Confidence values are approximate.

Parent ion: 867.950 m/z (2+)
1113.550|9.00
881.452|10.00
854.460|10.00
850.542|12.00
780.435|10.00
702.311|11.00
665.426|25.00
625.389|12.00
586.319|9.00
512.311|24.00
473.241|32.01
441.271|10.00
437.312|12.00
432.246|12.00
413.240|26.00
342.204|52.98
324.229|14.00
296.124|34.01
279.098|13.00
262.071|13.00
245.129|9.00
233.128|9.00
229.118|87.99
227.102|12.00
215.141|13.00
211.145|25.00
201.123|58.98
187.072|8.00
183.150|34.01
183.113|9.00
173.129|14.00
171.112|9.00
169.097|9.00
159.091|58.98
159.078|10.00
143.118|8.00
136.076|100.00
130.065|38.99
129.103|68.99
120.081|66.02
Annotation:
Imm-Y 136.076
b2 229.118
Imm-F 120.081
a2 201.123
b3 342.204
y2 296.124
internal DPFI 473.241
internal EIVA 413.240
b5 512.311
y2-NH3 279.098
b6 625.389
b4 441.271
b8 854.460
y7 881.452
internal VA 171.112
internal PF 245.129
internal VA-CO 143.118
Best candidate: VEIVAINDPFIDLNY (prob. 0.99)
Modified residues: none
Theoretical neutral mass: 1733.8876 Da
Bond coverage: 7 of 14
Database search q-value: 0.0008
Measured neutral mass: 1733.885 Da

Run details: The biological material was derived from Mus musculus. Recorded for this sample: material: brain. Protease used: trypsin. The instrument in this experiment was Q Exactive.